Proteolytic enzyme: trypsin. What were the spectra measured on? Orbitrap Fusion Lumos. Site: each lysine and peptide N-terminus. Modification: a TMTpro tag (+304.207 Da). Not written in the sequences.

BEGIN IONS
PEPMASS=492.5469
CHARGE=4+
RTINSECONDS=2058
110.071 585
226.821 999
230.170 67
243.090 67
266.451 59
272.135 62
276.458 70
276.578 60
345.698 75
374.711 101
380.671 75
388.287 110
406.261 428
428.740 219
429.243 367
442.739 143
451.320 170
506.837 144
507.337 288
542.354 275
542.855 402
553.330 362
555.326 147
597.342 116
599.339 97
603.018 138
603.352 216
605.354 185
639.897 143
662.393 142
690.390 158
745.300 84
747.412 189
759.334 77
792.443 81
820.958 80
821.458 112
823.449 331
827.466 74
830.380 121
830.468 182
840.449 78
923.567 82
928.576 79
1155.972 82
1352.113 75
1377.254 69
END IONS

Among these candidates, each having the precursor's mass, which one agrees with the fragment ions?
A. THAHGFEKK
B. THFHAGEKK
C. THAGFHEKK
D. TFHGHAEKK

Candidate D. b and y ions matched: 3 for A, 5 for B, 3 for C and 9 for D.

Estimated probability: 0.99
Peak labels:
- imm H, 110.071
- b3^2+, 345.698
- b1, 406.261
- b5^2+, 442.739
- y1, 451.320
- y3^2+, 506.837
- y4^2+, 542.354
- b2, 553.330
- a3, 662.393
- b3, 690.390
- b4, 747.412